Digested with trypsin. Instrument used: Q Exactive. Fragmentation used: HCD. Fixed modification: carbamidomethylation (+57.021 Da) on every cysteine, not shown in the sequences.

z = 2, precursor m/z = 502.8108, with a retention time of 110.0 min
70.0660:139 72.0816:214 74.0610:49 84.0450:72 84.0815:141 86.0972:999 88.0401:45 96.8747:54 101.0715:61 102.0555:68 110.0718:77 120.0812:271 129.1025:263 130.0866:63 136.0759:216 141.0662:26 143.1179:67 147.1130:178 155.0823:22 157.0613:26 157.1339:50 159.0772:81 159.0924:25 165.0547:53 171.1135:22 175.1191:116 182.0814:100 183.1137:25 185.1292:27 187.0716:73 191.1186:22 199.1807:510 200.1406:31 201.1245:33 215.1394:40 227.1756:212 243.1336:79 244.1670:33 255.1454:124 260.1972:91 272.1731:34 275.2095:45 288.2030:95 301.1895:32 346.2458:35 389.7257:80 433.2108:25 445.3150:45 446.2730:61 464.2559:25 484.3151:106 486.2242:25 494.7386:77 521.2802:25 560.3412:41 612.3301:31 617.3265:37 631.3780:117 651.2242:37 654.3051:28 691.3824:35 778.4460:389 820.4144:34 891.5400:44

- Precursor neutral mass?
  It comes to 1003.607 Da, via (m/z − 1.00728) × 2.

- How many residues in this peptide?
  Residue count: 9.

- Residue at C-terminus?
  Lysine (K)

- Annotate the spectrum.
  - 147.11: y1
- 275.21: y2
- 346.25: y3
- 445.32: y4
- 560.34: y5
- 631.38: y6
- 778.45: y7
- 389.73: y7^2
- 891.54: y8
- 446.27: y8^2
- 227.18: b2
- 129.10: y1-18
- 130.09: y1-17
- 199.18: a2
- 143.12: VA-28 internal
- 159.08: AD-28 internal
- 171.11: VA internal
- 187.07: AD internal
- 200.14: AK internal
- 433.21: FADV internal
- 72.08: immonium V
- 84.08: immonium K-17
- 86.10: immonium L/I
- 88.04: immonium D
- 120.08: immonium F

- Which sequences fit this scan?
  LLFADVAKK, high

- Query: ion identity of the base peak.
  At m/z 86.0972: immonium L/I, corresponding to the immonium ion of leucine or isoleucine.

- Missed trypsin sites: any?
  The missed-cleavage count is 1, with no cut after K8.

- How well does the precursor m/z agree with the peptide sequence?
  Theoretical m/z 502.8106; mass error +0.4 ppm.

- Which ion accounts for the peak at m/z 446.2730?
  The peak at m/z 446.2730 is y8^2: the last 8 residues (LFADVAKK), charge 2+.